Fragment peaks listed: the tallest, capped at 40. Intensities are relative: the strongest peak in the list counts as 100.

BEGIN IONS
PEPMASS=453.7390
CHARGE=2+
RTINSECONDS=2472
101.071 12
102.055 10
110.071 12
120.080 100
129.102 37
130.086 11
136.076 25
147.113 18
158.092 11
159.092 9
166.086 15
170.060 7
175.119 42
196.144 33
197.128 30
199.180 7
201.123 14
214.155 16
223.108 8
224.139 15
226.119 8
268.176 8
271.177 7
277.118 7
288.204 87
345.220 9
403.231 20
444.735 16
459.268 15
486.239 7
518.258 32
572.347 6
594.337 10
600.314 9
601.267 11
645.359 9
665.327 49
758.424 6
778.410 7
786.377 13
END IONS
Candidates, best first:
#1 QLFDDLR (50%)
#2 QLFDDIR (50%)
I/L variants: identical fragment masses.
Labelled peaks for the first candidate: Imm-F at 120.080 | y2 at 288.204 | y5 at 665.327 | y1 at 175.119 | y4 at 518.258 | y3 at 403.231 | a2 at 214.155 | parent-H2O^2+ at 444.735 | b2-H2O at 224.139 | a1 at 101.071 | b5-H2O at 601.267 | y1-NH3 at 158.092 | y2-NH3 at 271.177 | y6 at 778.410 | b4-H2O at 486.239

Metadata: Experimental condition: organism: Pseudodiploria strigosa; material: coral nubbin (tissue with skeleton). The peptides come from proteins digested with trypsin. Mass spectrometer used: Orbitrap Fusion Lumos.